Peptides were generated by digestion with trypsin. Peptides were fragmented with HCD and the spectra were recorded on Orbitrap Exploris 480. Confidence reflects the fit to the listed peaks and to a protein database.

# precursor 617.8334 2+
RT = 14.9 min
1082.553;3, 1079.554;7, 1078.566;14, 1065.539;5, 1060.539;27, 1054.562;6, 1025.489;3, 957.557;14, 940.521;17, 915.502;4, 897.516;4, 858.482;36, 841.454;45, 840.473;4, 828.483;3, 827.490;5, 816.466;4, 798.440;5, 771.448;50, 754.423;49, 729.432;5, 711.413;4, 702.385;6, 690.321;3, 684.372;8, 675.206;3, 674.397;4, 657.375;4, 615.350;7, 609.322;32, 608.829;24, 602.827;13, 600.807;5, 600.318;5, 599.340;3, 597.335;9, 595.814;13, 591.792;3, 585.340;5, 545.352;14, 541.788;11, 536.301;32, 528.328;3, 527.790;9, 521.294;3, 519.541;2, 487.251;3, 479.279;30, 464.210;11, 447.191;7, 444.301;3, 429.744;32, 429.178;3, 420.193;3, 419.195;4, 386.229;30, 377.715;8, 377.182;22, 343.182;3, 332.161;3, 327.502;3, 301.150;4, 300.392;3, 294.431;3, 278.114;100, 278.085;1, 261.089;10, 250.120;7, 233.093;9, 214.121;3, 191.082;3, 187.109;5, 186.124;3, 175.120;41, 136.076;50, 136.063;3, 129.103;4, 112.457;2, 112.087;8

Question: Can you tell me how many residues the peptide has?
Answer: A total of 10 residues.

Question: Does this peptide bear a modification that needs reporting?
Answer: Modifications to report: none.

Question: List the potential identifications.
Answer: YNVSPETIRR
Estimated confidence: 0.99

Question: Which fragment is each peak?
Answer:
imm. R-NH3: 112.087
imm. Y: 136.076
y1: 175.120
internal-NV-CO: 186.124
internal-VS: 187.109
internal-NV: 214.121
a2: 250.120
b2-NH3: 261.089
b2: 278.114
internal-NVS: 301.150
b3: 377.182
y6-NH3^2: 377.715
y6^2: 386.229
y7^2: 429.744
y3: 444.301
b4-NH3: 447.191
y8^2: 479.279
y9-NH3^2: 527.790
y4-NH3: 528.328
y9^2: 536.301
y4: 545.352
internal-PETIR: 597.335
precursor-H2O^2: 608.829
precursor-NH3^2: 609.322
y5-NH3: 657.375
y5: 674.397
y6-NH3: 754.423
y6: 771.448
y7-H2O: 840.473
y7-NH3: 841.454
y7: 858.482
y8-NH3: 940.521
y8: 957.557
y9-NH3: 1054.562
b9: 1060.539